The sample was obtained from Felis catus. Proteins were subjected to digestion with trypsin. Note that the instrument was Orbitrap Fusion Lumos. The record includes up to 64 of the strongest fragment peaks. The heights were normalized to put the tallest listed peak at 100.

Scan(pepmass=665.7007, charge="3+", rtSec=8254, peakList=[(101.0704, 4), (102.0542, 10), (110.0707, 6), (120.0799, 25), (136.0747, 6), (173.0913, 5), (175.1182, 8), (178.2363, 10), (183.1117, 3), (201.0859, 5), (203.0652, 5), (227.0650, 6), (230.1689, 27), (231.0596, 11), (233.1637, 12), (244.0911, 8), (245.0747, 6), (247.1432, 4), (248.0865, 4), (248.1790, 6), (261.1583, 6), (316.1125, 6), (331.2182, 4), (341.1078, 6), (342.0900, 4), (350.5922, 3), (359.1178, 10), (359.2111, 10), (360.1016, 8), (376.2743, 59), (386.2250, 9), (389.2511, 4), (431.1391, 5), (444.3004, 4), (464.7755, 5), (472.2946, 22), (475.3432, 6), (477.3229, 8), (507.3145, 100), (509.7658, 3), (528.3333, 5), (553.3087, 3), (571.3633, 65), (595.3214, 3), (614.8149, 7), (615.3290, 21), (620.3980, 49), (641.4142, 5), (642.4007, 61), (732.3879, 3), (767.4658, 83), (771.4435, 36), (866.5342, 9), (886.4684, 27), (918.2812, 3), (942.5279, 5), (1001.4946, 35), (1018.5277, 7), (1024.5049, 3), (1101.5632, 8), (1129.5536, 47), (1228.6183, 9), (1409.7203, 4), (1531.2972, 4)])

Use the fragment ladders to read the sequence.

From precursor m/z 665.7007 and charge 3+, the neutral mass comes to 1994.080 Da.

From a start of water plus a proton (19.018), the y ions read from the C-terminal end:
y1 376.2743: +357.2565 = K(+229.16)
y2 507.3145: +131.0402 = M
y3 620.3980: +113.0835 = L/I
y4 767.4658: +147.0678 = F
y5 866.5342: +99.0684 = V
From the last y ion to the whole peptide (MH+): 1128.55 = an unread stretch

b ladder as read from the N-terminus, with a proton (1.007) as the base:
b1 359.2111: +358.2038 = E with the terminal +229.16
b2 472.2946: +113.0835 = L/I
b3 571.3633: +99.0687 = V
b4 642.4007: +71.0374 = A
b5 771.4435: +129.0428 = E
b6 886.4684: +115.0249 = D
b7 1001.4946: +115.0262 = D
b8 1129.5536: +128.0590 = Q
b9 1228.6183: +99.0647 = V

Matched to [+229.1629]-EIVAEDDQVFLMK[+229.1629], 1994.080 Da calc. The masses do not tell L from I, so that choice is not read from the ladders.

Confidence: very strong
Assigned peaks: 376.2743 (y1) | 507.3145 (y2) | 620.3980 (y3) | 767.4658 (y4) | 866.5342 (y5) | 359.2111 (b1) | 472.2946 (b2) | 571.3633 (b3) | 642.4007 (b4) | 771.4435 (b5) | 886.4684 (b6) | 1001.4946 (b7) | 1129.5536 (b8) | 1228.6183 (b9) | 331.2182 (a1) | 444.3004 (a2) | 1101.5632 (a8) | 173.0913 (AE-CO internal) | 201.0859 (AE internal) | 203.0652 (DD-CO internal) | 227.0650 (ED-H2O internal) | 231.0596 (DD internal) | 233.1637 (FL-CO internal) | 244.0911 (DQ internal) | 245.0747 (ED internal) | 247.1432 (VF internal) | 261.1583 (FL internal) | 316.1125 (AED internal) | 342.0900 (EDD-H2O internal) | 359.1178 (DDQ internal) | 360.1016 (EDD internal) | 431.1391 (AEDD internal) | 101.0704 (Imm-Q) | 102.0542 (Imm-E) | 120.0799 (Imm-F) | 230.1689 (tag ion)